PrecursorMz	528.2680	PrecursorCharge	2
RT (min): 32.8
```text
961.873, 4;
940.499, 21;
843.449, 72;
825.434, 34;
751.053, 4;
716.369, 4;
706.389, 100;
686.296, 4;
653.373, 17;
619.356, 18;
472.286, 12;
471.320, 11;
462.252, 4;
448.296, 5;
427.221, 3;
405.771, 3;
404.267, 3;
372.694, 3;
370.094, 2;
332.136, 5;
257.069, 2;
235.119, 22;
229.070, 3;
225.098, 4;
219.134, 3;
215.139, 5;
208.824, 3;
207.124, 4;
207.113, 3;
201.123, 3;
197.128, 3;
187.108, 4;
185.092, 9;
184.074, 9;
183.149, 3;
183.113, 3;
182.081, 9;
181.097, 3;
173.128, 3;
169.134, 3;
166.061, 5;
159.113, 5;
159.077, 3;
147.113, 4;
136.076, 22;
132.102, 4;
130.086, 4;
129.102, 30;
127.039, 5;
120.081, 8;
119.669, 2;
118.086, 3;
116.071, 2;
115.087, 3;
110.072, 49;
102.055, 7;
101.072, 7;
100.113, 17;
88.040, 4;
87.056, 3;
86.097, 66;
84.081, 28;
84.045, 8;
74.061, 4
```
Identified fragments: T immonium (74.061), a_1 (88.040), H immonium (110.072), y_1 (118.086), F immonium (120.081), a_2 (185.092), y_2-H2O (201.123), internal PH-CO (207.124), y_2 (219.134), internal HS (225.098), internal PH (235.119), b_3-H2O (332.136), y_4 (472.286), y_5 (619.356), y_6 (706.389), y_7-H2O (825.434), y_7 (843.449), y_8 (940.499)
Best hit: DPHSFPRTV - very strong
Chemical formula: C47H70N14O14
Precursor error: +1.8 ppm
Bond coverage: 7 of 8
Source protein: Non-structural maintenance of chromosomes element 4 homolog A (NSMCE4A, Q9NXX6)
Organism: Homo sapiens
Stretches of unproven order: P6-R7

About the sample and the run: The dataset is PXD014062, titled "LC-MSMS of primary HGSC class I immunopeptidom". Species sampled: Homo sapiens. Survey of the MHC class I immunopeptidome of primary high-grade serous ovarian cancer tumors to find tumor-specific antigens, including those from non-exonic and aberrantly expressed sequences. Each tumor was analysed separately, with some tumors injected twice; there are no treatment or control groups. The sample: material: ovarian tumor tissue; clinical group: high-grade serous ovarian carcinoma; extract: MHC class I immunoprecipitated peptides (W6/32). Note that the peptides were measured with no protease digestion. The measurements were made on Q Exactive HF.